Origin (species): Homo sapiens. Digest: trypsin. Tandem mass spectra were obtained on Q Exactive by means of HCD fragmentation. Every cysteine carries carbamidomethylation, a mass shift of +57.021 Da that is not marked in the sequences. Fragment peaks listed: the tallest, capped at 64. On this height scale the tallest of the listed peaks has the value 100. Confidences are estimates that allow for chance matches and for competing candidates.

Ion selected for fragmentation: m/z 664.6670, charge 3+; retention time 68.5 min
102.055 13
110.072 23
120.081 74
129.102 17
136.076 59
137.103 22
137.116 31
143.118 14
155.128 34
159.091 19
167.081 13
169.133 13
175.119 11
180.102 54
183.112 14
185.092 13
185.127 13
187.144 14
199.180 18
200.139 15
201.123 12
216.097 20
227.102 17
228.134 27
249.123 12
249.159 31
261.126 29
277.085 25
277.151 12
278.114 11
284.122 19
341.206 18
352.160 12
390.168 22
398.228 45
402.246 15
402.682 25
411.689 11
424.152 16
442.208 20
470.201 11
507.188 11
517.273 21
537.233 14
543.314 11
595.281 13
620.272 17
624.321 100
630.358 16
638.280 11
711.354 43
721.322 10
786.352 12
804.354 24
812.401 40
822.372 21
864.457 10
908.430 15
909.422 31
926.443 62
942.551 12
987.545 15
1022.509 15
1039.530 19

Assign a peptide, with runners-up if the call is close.
IM[+15.9949]EFTTTLLNTSPEGWK[+8.0142]
Assignment confidence: 0.99

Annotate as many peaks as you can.
102.06 imm E; 120.08 imm F; 137.12 y1-H2O+; 155.13 y1+; 159.09 imm W; 167.08 internal-SP-H2O; 185.09 internal-SP; 200.14 internal-LN-CO; 216.10 internal-NT; 227.10 internal-PE; 228.13 internal-LN; 249.12 internal-FT; 261.13 b2+; 277.09 internal-M[+15.9949]E; 284.12 internal-PEG; 341.21 y2+; 390.17 b3+; 398.23 y3+; 424.15 internal-M[+15.9949]EF; 470.20 internal-PEGW; 537.23 b4+; 620.27 b5-H2O+; 624.32 y5+; 638.28 b5+; 711.35 y6+; 721.32 b6-H2O+; 812.40 y7+; 822.37 b7-H2O+; 908.43 y8-H2O+; 909.42 y8-NH3+; 926.44 y8+; 1022.51 y9-NH3+; 1039.53 y9+

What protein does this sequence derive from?
DNA-dependent protein kinase catalytic subunit (PRKDC, P78527), residues 1341 to 1357.

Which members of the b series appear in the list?
b2, b3, b4 and b5.

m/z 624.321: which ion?
That peak, m/z 624.321, is y5+: the last 5 residues (PEGWK), charge 1+.

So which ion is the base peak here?
The identity of the m/z 624.321 peak is y5+: the last 5 residues (PEGWK), charge 1+.